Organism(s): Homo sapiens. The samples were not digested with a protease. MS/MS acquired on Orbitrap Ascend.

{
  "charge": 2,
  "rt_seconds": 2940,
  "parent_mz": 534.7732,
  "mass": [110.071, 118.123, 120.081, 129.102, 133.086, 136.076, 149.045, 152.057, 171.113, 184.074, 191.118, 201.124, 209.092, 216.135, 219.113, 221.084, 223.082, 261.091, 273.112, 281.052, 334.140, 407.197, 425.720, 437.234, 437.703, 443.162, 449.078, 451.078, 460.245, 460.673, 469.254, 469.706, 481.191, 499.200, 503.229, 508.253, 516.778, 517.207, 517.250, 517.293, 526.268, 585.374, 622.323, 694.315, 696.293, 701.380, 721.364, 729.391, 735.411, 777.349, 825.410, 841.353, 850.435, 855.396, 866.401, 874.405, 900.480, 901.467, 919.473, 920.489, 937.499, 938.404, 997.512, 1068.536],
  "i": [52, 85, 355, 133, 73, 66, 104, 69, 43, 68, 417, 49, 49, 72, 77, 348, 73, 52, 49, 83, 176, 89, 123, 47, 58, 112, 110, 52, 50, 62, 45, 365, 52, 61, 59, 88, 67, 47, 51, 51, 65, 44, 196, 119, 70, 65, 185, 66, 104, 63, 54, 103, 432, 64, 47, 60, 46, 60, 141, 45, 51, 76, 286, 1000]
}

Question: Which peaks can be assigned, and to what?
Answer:
- y3, 407.197
- y5, 622.323
- y6, 735.411
- y7, 850.435
- y7++, 425.720
- y8, 997.512
- b2, 219.113
- b3, 334.140
- b8++, 460.245
- y2-H2O, 261.091
- a2, 191.118
- parent, 1068.536
- imm F, 120.081

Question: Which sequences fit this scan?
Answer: AFDISKKEM (almost certain)

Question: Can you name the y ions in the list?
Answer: y3, y5, y6, y7 and y8.

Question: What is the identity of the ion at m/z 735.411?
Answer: The peak at m/z 735.411 belongs to y6, i.e. the last 6 residues (ISKKEM), charge 1+.

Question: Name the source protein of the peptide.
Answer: 14-3-3 protein theta (YWHAQ, P27348), residues 152 to 160.

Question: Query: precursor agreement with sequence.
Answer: Compared with the calculated m/z (534.7733), the error amounts to -0.3 ppm.